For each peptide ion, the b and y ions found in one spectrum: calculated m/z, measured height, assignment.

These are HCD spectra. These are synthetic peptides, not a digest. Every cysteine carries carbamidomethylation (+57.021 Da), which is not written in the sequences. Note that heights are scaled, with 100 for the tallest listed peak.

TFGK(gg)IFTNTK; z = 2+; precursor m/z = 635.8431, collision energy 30
* [147.113,10] [y1]
* [248.160,12] [y2]
* [249.123,29] [b2]
* [306.145,6] [b3]
* [362.203,15] [y3]
* [463.251,31] [y4]
* [483.274,14] [y7²⁺]
* [511.785,30] [y8²⁺]
* [548.283,16] [b4]
* [585.319,27] [y9²⁺]
* [610.320,66] [y5]
* [661.367,13] [b5]
* [723.404,69] [y6]
* [808.435,5] [b6]
* [909.483,4] [b7]
* [965.541,17] [y7]
* [1022.563,100] [y8]
* [1124.573,1] [b9]
* [1169.631,3] [y9]

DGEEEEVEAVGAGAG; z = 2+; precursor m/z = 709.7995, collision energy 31
* [147.076,62] [y2]
* [204.098,59] [y3]
* [275.135,26] [y4]
* [302.098,15] [b3]
* [332.156,68] [y5]
* [431.141,19] [b4]
* [431.225,33] [y6]
* [502.262,12] [y7]
* [560.183,26] [b5]
* [689.226,36] [b6]
* [788.294,37] [b7]
* [917.337,34] [b8]
* [988.374,94] [b9]
* [1087.443,14] [b10]
* [1144.464,36] [b11]
* [1246.543,100] [y13]

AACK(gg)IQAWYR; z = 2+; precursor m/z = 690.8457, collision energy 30
* [143.081,6] [b2]
* [175.119,18] [y1]
* [303.112,16] [b3]
* [338.182,31] [y2]
* [524.262,34] [y3]
* [539.793,7] [y7²⁺]
* [545.250,14] [b4]
* [595.299,55] [y4]
* [619.809,55] [y8²⁺]
* [655.327,10] [y9²⁺]
* [658.334,16] [b5]
* [723.357,100] [y5]
* [786.393,8] [b6]
* [836.441,93] [y6]
* [857.430,6] [b7]
* [1043.509,5] [b8]
* [1078.579,42] [y7]
* [1206.572,2] [b9]
* [1238.610,11] [y8]

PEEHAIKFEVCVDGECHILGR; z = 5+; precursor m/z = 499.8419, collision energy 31
* [175.119,16] [y1]
* [227.103,14] [b2]
* [232.140,32] [y2]
* [247.106,9] [b4²⁺]
* [282.624,2] [b5²⁺]
* [298.187,9] [y5²⁺]
* [339.166,2] [b6²⁺]
* [345.224,59] [y3]
* [356.145,6] [b3]
* [361.182,2] [b9³⁺]
* [378.203,25] [y6²⁺]
* [394.205,11] [b10³⁺]
* [403.214,4] [b7²⁺]
* [442.724,5] [y7²⁺]
* [447.548,8] [b11³⁺]
* [458.309,44] [y4]
* [471.235,62] [y8²⁺]
* [476.748,8] [b8²⁺]
* [493.204,16] [b4]
* [528.748,100] [y9²⁺]
* [541.269,26] [b9²⁺]
* [564.241,28] [b5]
* [578.282,34] [y10²⁺]
* [590.803,22] [b10²⁺]
* [595.367,38] [y5]
* [658.298,12] [y11²⁺]
* [670.819,9] [b11²⁺]
* [677.325,34] [b6]
* [707.832,2] [y12²⁺]
* [755.398,20] [y6]
* [805.420,2] [b7]
* [884.441,5] [y7]
* [941.462,9] [y8]
* [1056.489,14] [y9]
* [1081.531,2] [b9]

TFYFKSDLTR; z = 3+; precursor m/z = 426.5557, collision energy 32
* [175.119,18] [y1]
* [249.123,12] [b2]
* [276.167,19] [y2]
* [360.206,26] [y6²⁺]
* [389.251,30] [y3]
* [433.740,20] [y7²⁺]
* [504.278,16] [y4]
* [515.272,21] [y8²⁺]
* [588.806,4] [y9²⁺]
* [591.310,100] [y5]
* [719.405,75] [y6]
* [866.473,30] [y7]

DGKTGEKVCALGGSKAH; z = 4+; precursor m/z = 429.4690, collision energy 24
* [156.077,22] [y1]
* [173.056,3] [b2]
* [221.624,8] [y4²⁺]
* [227.114,8] [y2]
* [250.135,14] [y5²⁺]
* [278.646,34] [y6²⁺]
* [300.817,4] [y9³⁺]
* [301.151,8] [b3]
* [325.824,7] [b9³⁺]
* [333.840,12] [y10³⁺]
* [335.188,6] [y7²⁺]
* [349.503,7] [b10³⁺]
* [355.209,6] [y3]
* [370.706,7] [y8²⁺]
* [376.538,4] [y11³⁺]
* [387.197,3] [b11³⁺]
* [402.198,8] [b4]
* [408.217,11] [b8²⁺]
* [425.212,93] [b13³⁺]
* [438.559,20] [y13³⁺]
* [442.241,9] [y4]
* [450.721,37] [y9²⁺]
* [472.242,59] [y14³⁺]
* [488.232,17] [b9²⁺]
* [499.262,21] [y5]
* [500.256,20] [y10²⁺]
* [514.940,12] [y15³⁺]
* [520.600,4] [b16³⁺]
* [523.750,79] [b10²⁺]
* [533.947,6] [y16³⁺]
* [556.284,100] [y6]
* [564.303,4] [y11²⁺]
* [580.292,5] [b11²⁺]
* [588.262,14] [b6]
* [608.803,4] [b12²⁺]
* [628.824,3] [y12²⁺]
* [637.314,2] [b13²⁺]
* [657.335,3] [y13²⁺]
* [669.368,9] [y7]
* [707.859,3] [y14²⁺]
* [716.357,5] [b7]
* [740.405,3] [y8]

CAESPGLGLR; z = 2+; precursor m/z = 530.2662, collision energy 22
* [175.119,5] [y1]
* [232.075,71] [b2]
* [288.203,2] [y2]
* [306.695,8] [y6²⁺]
* [345.224,14] [y3]
* [350.211,3] [y7²⁺]
* [361.118,56] [b3]
* [448.150,40] [b4]
* [458.309,2] [y4]
* [515.330,8] [y5]
* [612.383,100] [y6]
* [699.415,75] [y7]
* [715.308,6] [b7]
* [828.457,97] [y8]
* [885.413,2] [b9]
* [899.495,9] [y9]

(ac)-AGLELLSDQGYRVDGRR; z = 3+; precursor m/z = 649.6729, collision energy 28
* [171.076,6] [b2]
* [175.119,32] [y1]
* [194.624,40] [y3²⁺]
* [284.160,79] [b3]
* [379.723,3] [y6²⁺]
* [388.242,10] [y3]
* [413.203,98] [b4]
* [461.254,2] [y7²⁺]
* [489.765,6] [y8²⁺]
* [526.287,38] [b5]
* [553.794,49] [y9²⁺]
* [611.308,15] [y10²⁺]
* [639.371,7] [b6]
* [654.824,96] [y11²⁺]
* [711.366,100] [y12²⁺]
* [767.908,83] [y13²⁺]
* [832.429,92] [y14²⁺]
* [886.950,2] [b16²⁺]
* [888.971,3] [y15²⁺]
* [917.482,12] [y16²⁺]
* [1559.770,5] [b14]

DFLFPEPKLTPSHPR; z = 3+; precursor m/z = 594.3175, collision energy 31
* [175.119,2] [y1]
* [263.103,85] [b2]
* [272.172,6] [y2]
* [297.161,5] [y5²⁺]
* [376.187,38] [b3]
* [409.231,2] [y3]
* [468.275,5] [y8²⁺]
* [496.263,2] [y4]
* [516.801,82] [y9²⁺]
* [523.255,4] [b4]
* [581.322,4] [y10²⁺]
* [593.315,33] [y5]
* [629.849,100] [y11²⁺]
* [694.363,24] [y6]
* [703.383,76] [y12²⁺]
* [759.925,37] [y13²⁺]
* [807.447,20] [y7]
* [935.542,3] [y8]
* [1032.595,24] [y9]
* [1161.637,3] [y10]
* [1258.690,4] [y11]